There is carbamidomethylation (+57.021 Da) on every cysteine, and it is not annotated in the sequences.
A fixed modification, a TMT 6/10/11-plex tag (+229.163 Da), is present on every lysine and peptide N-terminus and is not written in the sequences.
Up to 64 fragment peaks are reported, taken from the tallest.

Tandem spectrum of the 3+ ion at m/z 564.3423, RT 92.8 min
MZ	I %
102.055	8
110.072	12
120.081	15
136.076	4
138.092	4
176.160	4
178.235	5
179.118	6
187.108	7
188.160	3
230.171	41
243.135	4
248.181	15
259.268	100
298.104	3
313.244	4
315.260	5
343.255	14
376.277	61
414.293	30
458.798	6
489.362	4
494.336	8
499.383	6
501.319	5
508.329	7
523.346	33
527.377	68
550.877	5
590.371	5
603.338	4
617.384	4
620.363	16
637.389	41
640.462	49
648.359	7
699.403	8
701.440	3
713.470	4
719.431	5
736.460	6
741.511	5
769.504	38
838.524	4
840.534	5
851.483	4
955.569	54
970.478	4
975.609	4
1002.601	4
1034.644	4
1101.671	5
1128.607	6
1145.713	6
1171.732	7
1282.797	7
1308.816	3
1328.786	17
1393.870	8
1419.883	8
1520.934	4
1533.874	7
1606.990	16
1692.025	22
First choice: LALLEADVNFK (confidence 0.99)
Modified residues: only the fixed ones; Theoretical neutral mass: 1690.0071 Da; Precursor mass error: -1.2 ppm; Bond coverage: 10 of 10; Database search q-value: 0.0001; Species: Bacillus subtilis; Neutral mass: 1690.005 Da; Residues whose order the peaks leave open: none
Fragment annotation: [(102.055, "imm. E"), (120.081, "imm. F"), (230.171, "whole tag"), (243.135, "LE internal"), (315.260, "a1"), (343.255, "b1"), (376.277, "y1"), (414.293, "b2"), (499.383, "a3"), (523.346, "y2"), (527.377, "b3"), (620.363, "y3-NH3"), (637.389, "y3"), (640.462, "b4"), (719.431, "y4-NH3"), (736.460, "y4"), (741.511, "a5"), (769.504, "b5"), (840.534, "b6"), (851.483, "y5"), (955.569, "b7")]

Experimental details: Origin (species): Bacillus subtilis PY79. Sample conditions: strain: PY79; material: mature spores; extract: high pH reversed-phase peptide fraction; fraction: 6. Proteolysis was carried out with trypsin. Measured on Orbitrap Fusion.